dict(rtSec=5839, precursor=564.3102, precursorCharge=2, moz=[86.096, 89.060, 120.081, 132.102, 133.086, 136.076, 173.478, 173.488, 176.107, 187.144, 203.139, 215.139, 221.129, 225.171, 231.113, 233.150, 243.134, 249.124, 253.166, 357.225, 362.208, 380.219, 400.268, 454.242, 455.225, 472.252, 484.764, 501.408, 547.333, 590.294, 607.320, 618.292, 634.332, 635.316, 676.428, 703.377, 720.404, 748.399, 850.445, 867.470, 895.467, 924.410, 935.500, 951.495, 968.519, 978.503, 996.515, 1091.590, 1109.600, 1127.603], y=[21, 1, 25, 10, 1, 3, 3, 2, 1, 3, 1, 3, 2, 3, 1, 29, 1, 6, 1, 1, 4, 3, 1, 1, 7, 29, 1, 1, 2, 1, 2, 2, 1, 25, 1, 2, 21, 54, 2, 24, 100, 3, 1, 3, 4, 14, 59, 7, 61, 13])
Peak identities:
132.102  y1 +L
233.150  y2 +T
380.219  y3 +F
357.225  b3 +RLS
472.252  b4 +D
635.316  b5 +Y
748.399  b6 +L
895.467  b7 +F
996.515  b8 +T
215.139  y2-H2O
362.208  y3-H2O
253.166  b2-NH3
454.242  b4-H2O
455.225  b4-NH3
618.292  b5-NH3
978.503  b8-H2O
607.320  a5
720.404  a6
867.470  a7
968.519  a8
1127.603  precursor
221.129  internal FT-CO
231.113  internal FT-H2O
249.124  internal FT
86.096  imm. L/I
120.081  imm. F
136.076  imm. Y
Match: RLSDYLFTL (99%)
Theoretical neutral mass: 1126.6023 Da; Precursor error: +3.2 ppm; Explained intensity: 82%; Cleavages seen: 6 of 8; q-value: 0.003; Species: Homo sapiens; Precursor neutral mass: 1126.606 Da

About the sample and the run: Organism(s): Homo sapiens. Experimental condition: run type: fraction series; strain: SK-N-MC expressing HLA-A*02:01; material: cells; health: Ewing sarcoma; treatment: untreated; extract: HLA class I peptides (bb7.2 immunoprecipitation); fraction: 10. The experiment did not involve protease digestion of the sample. Tandem mass spectra were obtained on Orbitrap Fusion.